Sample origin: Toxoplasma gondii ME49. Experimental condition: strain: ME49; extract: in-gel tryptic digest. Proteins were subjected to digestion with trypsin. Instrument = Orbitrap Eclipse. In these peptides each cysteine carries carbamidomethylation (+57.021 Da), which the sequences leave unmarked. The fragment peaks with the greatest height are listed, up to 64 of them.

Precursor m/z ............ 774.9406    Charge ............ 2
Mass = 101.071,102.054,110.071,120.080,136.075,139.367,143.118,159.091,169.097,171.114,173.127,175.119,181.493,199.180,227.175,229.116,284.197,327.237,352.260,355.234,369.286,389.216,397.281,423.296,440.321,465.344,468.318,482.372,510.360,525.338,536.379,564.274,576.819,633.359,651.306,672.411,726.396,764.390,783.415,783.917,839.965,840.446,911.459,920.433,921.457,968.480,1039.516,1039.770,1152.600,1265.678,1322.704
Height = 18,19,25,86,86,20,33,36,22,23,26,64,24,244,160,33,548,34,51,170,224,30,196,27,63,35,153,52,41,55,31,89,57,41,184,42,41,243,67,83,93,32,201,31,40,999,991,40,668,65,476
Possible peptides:
- ILGLLAGFLSSSGASR (confidence 0.50)
- IIGLLAGFLSSSGASR (confidence 0.50)
The sequence fits with Ile and with Leu.
Annotation (best match): immonium F (120.080) | int. LG-CO (143.118) | int. LG (171.114) | y1+ (175.119) | a2+ (199.180) | b2+ (227.175) | b3+ (284.197) | int. GLLA (355.234) | a4+ (369.286) | int. LAGF (389.216) | b4+ (397.281) | a5+ (482.372) | b5+ (510.360) | y6+ (564.274) | y7+ (651.306) | y8+ (764.390) | y9+ (911.459) | y10+ (968.480) | y11+ (1039.516) | y12+ (1152.600) | y13+ (1265.678) | y14+ (1322.704)